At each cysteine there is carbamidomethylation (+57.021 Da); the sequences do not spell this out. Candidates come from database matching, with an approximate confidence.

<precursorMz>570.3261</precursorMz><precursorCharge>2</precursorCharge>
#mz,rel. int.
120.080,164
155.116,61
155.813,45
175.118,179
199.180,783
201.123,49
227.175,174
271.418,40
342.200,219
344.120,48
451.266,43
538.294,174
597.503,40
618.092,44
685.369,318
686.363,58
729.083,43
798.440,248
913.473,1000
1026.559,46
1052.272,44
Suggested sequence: LIDLFSYLR, 99%
PTMs: none
Calculated mass: 1138.6386 Da
Error: -0.9 ppm
Backbone bonds with an ion: 7 of 8
Protein's organism: Dictyostelium discoideum
Neutral mass: 1138.638 Da
Peak assignments:
mz,ion
913.473,y7
199.180,a2
685.369,y5
798.440,y6
342.200,b3
175.118,y1
538.294,y4
227.175,b2
120.080,imm(F)
1026.559,y8
451.266,y3

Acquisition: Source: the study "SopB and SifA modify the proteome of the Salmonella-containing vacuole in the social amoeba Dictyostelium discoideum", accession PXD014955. Organisms in this study: Dictyostelium discoideum and Salmonella enterica subsp. enterica serovar Typhimurium str. 14028S. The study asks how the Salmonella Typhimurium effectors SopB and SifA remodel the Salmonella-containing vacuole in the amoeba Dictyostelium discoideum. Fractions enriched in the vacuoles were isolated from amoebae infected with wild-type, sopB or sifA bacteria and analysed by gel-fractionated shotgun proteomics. Recorded for this sample: fraction: gel slice 3. The digest was prepared with trypsin. Instrument used: Q Exactive. Fragmentation used: HCD.